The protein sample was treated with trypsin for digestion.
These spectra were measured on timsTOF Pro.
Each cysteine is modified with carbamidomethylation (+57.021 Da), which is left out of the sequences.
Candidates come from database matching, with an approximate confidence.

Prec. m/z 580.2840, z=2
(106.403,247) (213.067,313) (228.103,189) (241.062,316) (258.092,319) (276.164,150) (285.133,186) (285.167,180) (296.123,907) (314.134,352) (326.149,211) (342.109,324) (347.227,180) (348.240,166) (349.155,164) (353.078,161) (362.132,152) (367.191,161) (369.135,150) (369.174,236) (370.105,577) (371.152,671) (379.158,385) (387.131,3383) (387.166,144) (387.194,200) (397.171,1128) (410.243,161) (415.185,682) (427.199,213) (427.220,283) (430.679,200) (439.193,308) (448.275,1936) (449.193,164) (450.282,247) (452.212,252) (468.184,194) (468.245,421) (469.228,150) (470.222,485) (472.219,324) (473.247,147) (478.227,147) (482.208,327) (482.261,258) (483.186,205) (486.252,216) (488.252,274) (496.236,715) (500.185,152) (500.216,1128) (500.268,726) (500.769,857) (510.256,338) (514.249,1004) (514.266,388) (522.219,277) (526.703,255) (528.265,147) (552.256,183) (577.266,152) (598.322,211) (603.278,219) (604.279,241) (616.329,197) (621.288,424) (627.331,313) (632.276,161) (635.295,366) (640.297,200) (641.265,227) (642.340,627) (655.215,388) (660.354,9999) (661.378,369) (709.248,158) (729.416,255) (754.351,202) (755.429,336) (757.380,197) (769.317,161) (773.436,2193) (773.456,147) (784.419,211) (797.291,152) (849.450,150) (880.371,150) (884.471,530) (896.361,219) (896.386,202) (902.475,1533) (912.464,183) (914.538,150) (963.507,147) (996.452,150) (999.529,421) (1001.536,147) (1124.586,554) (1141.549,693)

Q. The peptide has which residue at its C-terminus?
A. Lysine (K).

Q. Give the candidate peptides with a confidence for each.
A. CPEIPSEVTK (0.99)

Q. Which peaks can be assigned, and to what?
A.
  660.35 y6+
  387.13 b3+
  773.44 y7+
  902.48 y8+
  500.22 b4+
  514.25 internal PSEVT
  296.12 internal PSE-H2O
  500.77 y9++ iso1
  500.27 y9++
  642.34 y6-H2O+
  884.47 y8-H2O+
  999.53 y9+
  314.13 internal PSE
  755.43 y7-H2O+
  482.21 b4-H2O+
  472.22 a4+
  258.09 b2+
  347.23 y3+

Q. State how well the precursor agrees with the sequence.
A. m/z (calc) = 580.2868; error = -4.8 ppm.